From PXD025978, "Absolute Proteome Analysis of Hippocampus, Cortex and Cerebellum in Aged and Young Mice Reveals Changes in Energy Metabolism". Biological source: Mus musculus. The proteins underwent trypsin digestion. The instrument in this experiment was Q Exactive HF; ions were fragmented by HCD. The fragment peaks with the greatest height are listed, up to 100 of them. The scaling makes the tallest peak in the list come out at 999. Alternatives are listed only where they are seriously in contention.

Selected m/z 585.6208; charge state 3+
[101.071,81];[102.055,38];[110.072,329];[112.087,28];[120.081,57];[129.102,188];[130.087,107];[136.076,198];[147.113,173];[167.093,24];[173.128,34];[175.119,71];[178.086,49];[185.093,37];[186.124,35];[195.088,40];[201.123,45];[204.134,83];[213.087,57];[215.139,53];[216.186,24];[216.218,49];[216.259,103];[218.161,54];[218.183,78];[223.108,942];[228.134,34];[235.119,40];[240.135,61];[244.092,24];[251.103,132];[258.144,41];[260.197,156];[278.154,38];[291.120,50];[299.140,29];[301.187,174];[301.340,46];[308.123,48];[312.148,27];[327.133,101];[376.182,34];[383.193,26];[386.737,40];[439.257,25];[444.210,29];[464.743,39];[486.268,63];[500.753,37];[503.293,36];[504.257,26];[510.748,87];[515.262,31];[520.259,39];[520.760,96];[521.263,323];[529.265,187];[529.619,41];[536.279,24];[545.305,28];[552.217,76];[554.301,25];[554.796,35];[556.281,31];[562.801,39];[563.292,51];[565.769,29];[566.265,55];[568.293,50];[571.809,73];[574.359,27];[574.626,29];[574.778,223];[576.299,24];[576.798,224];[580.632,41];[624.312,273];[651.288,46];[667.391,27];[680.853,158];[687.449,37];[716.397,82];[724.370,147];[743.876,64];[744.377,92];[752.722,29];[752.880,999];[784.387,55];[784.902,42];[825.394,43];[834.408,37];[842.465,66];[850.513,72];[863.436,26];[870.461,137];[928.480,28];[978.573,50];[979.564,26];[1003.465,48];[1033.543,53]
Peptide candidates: {"SYGSLVQSSCSPVRER": 0.99}
Elemental formula: C72H119N23O26S
Matched intensity: 45%
Bond coverage: 8 of 15
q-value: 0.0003
Protein: LysM and putative peptidoglycan-binding domain-containing protein 1 (Lysmd1, Q9D0E3)
Position in protein: 23-38
Species: Mus musculus
Neutral mass: 1753.841 Da
Fragment matches:
m/z 101.071: imm(Q)
m/z 102.055: imm(E)
m/z 112.087: imm(R-NH3)
m/z 136.076: imm(Y)
m/z 173.128: internal SL-CO
m/z 175.119: y1
m/z 185.093: internal SP
m/z 201.123: internal SL
m/z 223.108: a2
m/z 228.134: internal VQ
m/z 240.135: internal GSL-H2O
m/z 251.103: b2
m/z 258.144: internal GSL
m/z 308.123: b3
m/z 510.748: y9²⁺
m/z 565.769: y10-H2O²⁺
m/z 566.265: y10-NH3²⁺
m/z 574.778: y10²⁺
m/z 624.312: y11²⁺
m/z 680.853: y12²⁺
m/z 724.370: y13²⁺
m/z 743.876: y14-H2O²⁺
m/z 744.377: y14-H2O²⁺ isotope
m/z 752.880: y14²⁺
m/z 834.408: y15²⁺
m/z 1003.465: y9-NH3
Probably mixed in: GNHDGAVQQYIRTIGK/3 at m/z 586.31, with y1 147.113, y2 204.134, b6 552.217, b7 651.288, y6 687.449, y7 850.513, y8 978.573